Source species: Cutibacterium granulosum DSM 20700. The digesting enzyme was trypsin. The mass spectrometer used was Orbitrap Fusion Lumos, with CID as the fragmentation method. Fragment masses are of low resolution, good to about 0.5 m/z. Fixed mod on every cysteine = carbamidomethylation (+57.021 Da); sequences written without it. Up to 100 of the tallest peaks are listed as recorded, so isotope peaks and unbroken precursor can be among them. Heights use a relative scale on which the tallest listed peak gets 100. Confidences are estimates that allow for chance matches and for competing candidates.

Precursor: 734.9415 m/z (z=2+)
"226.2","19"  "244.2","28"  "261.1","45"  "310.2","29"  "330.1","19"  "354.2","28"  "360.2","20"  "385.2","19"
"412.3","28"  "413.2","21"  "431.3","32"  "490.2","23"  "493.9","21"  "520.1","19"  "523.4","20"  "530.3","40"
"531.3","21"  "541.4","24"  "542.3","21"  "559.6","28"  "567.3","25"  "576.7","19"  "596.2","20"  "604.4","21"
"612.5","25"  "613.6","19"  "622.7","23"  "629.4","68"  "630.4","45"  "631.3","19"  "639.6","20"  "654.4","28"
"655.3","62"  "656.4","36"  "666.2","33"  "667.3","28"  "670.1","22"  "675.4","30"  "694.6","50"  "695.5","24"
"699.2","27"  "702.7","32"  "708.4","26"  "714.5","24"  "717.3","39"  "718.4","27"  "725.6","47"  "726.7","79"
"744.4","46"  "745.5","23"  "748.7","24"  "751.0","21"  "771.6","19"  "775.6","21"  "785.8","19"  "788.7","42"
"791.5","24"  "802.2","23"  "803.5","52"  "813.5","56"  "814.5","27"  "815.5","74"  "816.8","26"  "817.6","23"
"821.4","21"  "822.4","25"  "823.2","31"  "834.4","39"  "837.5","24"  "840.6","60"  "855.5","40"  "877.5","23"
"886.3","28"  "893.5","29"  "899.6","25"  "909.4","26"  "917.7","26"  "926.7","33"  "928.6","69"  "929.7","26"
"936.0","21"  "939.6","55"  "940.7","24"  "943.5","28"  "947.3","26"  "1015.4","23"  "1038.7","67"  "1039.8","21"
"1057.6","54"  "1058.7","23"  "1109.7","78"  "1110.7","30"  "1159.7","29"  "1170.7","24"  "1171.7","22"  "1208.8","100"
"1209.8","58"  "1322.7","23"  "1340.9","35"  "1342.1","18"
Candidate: KGILELADVVAVNK, probability 0.99
Modifications: none
Precursor error: +1.6 ppm
Matched intensity: 41%
Bonds covered: 11 of 13
Protein: Protein kinase (H641_07682, U1F8D3)
Residues: 187-200
Neutral mass: 1467.868 Da
Explained peaks: 1208.8 (b12); 1109.7 (b11); 815.5 (y8); 928.6 (y9); 629.4 (y6); 1038.7 (b10); 840.6 (b8); 1209.8 (b12 13C); 939.6 (b9); 1057.6 (y10); 725.6 (b7); 744.4 (y7); 261.1 (y2); 530.3 (y5); 1340.9 (y13); 431.3 (y4); 1110.7 (b11 13C); 654.4 (b6); 412.3 (b4); 244.2 (y2-NH3); 929.7 (y9 13C); 822.4 (b8-H2O); 940.7 (b9 13C); 1170.7 (y11); 541.4 (b5); 1058.7 (y10 13C); 745.5 (y7 13C); 1171.7 (y11 13C); 1039.8 (b10 13C); 360.2 (y3); 523.4 (b5-H2O); 1342.1 (y13 13C)